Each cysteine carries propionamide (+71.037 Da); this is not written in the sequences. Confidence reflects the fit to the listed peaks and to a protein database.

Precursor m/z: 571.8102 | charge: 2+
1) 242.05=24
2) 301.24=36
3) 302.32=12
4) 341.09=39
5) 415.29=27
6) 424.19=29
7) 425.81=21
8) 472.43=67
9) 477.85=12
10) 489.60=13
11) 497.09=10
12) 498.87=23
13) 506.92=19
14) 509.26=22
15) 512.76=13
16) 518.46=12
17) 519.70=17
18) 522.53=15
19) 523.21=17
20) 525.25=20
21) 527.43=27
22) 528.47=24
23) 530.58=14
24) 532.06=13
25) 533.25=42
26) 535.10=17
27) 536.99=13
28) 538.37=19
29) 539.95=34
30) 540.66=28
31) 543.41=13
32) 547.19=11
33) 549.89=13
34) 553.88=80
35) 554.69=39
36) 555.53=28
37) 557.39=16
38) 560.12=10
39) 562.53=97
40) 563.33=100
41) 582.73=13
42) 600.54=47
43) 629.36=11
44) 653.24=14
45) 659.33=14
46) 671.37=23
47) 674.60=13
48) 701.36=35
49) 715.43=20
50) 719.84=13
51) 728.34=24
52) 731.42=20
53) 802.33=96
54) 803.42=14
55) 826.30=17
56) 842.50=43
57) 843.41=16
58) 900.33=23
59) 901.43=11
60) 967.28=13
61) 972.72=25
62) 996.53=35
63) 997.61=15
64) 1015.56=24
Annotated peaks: {"y3 +PGK": 301.24, "y4 +N": 415.29, "y5 +G": 472.43, "y7 +GA": 600.54, "y8 +T": 701.36, "y9 +T": 802.33, "y11 +AV": 972.72, "y12^2+ +A": 522.53, "b3 +VAA": 242.05, "b4 +V": 341.09, "b8": 671.37, "b9 +G": 728.34, "b10 +N": 842.50, "b12 +PG": 996.53, "b5-18": 424.19, "y6 or b6": 543.41, "prec-18^2+": 562.53, "y9 isotope": 803.42, "b10 isotope": 843.41, "b12 isotope": 997.61}
Match: VAAVTTGAGNPGK
Certainty: high
Runners-up: none
Modified residues: none | Formula: C48H83N15O17 | Monoisotopic mass: 1141.6091 Da | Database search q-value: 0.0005 | Protein: Probable nitronate monooxygenase (CPZ25_001340, A0A4V1GLJ5) | Protein positions: 86-98

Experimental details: Origin (species): Eubacterium maltosivorans. Sample details: material: cells; time: late exponential phase. enzyme=trypsin. For these measurements the instrument was LTQ Orbitrap and fragmentation was done by CID. The fragment scans are low resolution (about ±0.5 m/z).